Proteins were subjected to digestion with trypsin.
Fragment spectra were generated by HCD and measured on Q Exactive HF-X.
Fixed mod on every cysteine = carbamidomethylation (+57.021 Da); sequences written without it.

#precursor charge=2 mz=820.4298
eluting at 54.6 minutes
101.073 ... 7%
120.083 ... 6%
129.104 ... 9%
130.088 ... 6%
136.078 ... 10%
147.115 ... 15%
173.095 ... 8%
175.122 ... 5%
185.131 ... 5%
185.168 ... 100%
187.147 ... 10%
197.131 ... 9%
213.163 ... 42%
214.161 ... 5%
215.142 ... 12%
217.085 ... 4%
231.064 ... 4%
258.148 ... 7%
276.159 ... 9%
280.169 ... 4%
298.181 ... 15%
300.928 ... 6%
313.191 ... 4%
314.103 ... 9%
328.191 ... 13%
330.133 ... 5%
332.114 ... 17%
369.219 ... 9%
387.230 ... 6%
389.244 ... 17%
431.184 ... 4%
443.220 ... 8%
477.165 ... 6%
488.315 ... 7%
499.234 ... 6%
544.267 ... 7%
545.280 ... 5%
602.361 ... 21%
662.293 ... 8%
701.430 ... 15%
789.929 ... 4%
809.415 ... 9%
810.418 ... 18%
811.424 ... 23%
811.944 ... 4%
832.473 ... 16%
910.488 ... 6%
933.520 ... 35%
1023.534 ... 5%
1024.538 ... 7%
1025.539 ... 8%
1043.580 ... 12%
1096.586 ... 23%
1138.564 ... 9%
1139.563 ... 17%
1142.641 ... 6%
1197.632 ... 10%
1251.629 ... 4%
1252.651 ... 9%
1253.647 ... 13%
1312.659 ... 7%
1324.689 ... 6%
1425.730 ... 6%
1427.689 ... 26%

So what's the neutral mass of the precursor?
Taking the proton mass 1.00728 off the m/z and then multiplying by 2 gives 1638.845 Da.

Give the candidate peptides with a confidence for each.
LVDDTYTMVNVLEK 99%

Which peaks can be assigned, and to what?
{"129.104": "y1-H2O", "130.088": "y1-NH3", "136.078": "imm(Y)", "147.115": "y1", "185.168": "a2", "213.163": "b2", "217.085": "internal-DT", "231.064": "internal-DD", "258.148": "y2-H2O", "276.159": "y2", "313.191": "internal-VNV", "314.103": "internal-DDT-H2O", "328.191": "b3", "330.133": "internal-VDD", "332.114": "internal-DDT", "389.244": "y3", "431.184": "internal-VDDT", "443.220": "b4", "488.315": "y4", "544.267": "b5", "602.361": "y5", "701.430": "y6", "811.424": "precursor-H2O²⁺", "832.473": "y7", "933.520": "y8", "1096.586": "y9", "1197.632": "y10", "1312.659": "y11", "1427.689": "y12"}

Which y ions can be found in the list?
y1, y2, y3, y4, y5, y6, y7, y8, y9, y10, y11 and y12.

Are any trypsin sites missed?
None were missed.

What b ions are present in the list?
b2, b3, b4 and b5.

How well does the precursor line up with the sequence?
With a calculated m/z of 820.4160, the error comes to +16.8 ppm.